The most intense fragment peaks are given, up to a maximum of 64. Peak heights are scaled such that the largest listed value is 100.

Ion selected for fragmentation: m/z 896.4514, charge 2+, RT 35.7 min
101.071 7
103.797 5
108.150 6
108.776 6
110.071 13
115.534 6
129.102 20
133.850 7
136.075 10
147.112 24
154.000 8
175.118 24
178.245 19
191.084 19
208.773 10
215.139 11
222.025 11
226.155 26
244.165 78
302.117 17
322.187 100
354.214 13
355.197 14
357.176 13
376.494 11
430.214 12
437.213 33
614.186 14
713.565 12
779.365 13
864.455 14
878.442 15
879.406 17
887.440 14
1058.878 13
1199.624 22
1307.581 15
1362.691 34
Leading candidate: [Acetyl]-MQKYEQTLQDLQPK
Conf.: tentative
Fragment matches:
101.071 7 immonium Q
103.797 5 n/a
108.150 6 n/a
108.776 6 n/a
110.071 13 n/a
115.534 6 n/a
129.102 20 y1-H2O
133.850 7 n/a
136.075 10 immonium Y
147.112 24 y1
154.000 8 n/a
175.118 24 n/a
178.245 19 n/a
191.084 19 n/a
208.773 10 n/a
215.139 11 n/a
222.025 11 n/a
226.155 26 y2-H2O
244.165 78 y2
302.117 17 b2
322.187 100 n/a
354.214 13 y3-H2O
355.197 14 y3-NH3
357.176 13 internal LQD
376.494 11 n/a
430.214 12 b3
437.213 33 n/a
614.186 14 n/a
713.565 12 n/a
779.365 13 n/a
864.455 14 n/a
878.442 15 n/a
879.406 17 n/a
887.440 14 precursor-H2O²⁺
1058.878 13 n/a
1199.624 22 y10
1307.581 15 b10
1362.691 34 y11

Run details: Organism: Prevotella intermedia ATCC 25611 = DSM 20706. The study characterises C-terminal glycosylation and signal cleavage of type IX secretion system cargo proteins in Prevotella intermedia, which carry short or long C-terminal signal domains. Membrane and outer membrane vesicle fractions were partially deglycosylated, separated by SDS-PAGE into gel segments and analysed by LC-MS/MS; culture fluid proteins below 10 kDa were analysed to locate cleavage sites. Conditions of this sample: strain: ATCC 25611; medium: brain-heart infusion and tryptic soy broth with hemin, vitamin K and cysteine; time: 24 h growth. Protease: trypsin. The mass spectrometer used for acquisition was Orbitrap Fusion Lumos.